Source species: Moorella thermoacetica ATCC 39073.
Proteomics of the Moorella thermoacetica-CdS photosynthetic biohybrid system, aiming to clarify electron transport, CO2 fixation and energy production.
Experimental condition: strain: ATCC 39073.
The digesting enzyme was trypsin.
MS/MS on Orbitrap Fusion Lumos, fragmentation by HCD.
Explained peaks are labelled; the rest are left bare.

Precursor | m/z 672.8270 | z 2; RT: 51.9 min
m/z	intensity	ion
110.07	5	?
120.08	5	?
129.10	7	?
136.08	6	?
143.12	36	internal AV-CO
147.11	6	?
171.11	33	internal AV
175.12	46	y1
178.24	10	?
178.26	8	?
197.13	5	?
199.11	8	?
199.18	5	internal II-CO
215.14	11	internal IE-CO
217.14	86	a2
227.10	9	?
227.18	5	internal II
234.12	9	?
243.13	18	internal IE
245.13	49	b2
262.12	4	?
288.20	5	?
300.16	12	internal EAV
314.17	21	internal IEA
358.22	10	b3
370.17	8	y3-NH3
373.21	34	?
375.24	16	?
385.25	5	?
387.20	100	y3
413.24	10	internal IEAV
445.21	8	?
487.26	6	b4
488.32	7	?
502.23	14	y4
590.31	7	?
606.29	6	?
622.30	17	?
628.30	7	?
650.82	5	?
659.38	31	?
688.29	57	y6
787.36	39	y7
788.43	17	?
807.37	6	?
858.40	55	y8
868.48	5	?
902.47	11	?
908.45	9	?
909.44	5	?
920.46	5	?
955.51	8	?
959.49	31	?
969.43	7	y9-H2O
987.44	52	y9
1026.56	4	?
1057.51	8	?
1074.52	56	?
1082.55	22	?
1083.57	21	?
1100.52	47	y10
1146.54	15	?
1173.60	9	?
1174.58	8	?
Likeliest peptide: MIIEAVGEDPDR
How sure: high, 99%
Alternatives: none
PTMs: none; Calculated mass: 1343.6391 Da; Error: +0.2 ppm; Intensity explained: 61%; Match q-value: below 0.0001; Measured neutral mass: 1343.639 Da; Stretches of unproven order: M1-I2, G7-E8, P10-D11
Probable second peptide in the scan: NFGASGSHILWR (2+, m/z 672.84): b2 262.12, y7 868.48, y8 955.51, y9 1026.56, y10 1083.57